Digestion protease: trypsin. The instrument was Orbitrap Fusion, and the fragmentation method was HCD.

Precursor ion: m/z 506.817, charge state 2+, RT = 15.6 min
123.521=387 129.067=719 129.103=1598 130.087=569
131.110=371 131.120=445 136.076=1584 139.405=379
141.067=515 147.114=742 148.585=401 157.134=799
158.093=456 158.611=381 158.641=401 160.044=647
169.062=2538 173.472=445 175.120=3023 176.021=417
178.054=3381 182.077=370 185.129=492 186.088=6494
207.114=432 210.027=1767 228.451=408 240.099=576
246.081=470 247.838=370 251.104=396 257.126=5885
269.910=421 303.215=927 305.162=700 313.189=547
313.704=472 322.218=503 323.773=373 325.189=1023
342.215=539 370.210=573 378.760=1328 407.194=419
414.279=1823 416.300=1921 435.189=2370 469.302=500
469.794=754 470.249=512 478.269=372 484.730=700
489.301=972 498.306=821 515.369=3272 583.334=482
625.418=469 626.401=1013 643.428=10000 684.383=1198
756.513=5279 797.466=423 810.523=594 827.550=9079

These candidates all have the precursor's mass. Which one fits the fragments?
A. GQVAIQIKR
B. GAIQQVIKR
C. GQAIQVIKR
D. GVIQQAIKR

Candidate C: GQAIQVIKR.

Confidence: confident
Matched peaks: 157.134 (internal AI-CO); 158.093 (a2); 169.062 (b2-NH3); 175.120 (y1); 185.129 (internal AI); 186.088 (b2); 240.099 (b3-NH3); 257.126 (b3); 303.215 (y2); 313.189 (internal QAI); 313.704 (y5-NH3^2); 322.218 (y5^2); 342.215 (a4); 370.210 (b4); 378.760 (y6^2); 414.279 (y7^2); 416.300 (y3); 469.794 (y8-NH3^2); 498.306 (precursor-NH3^2); 515.369 (y4); 626.401 (y5-NH3); 643.428 (y5); 756.513 (y6); 810.523 (y7-NH3); 827.550 (y7)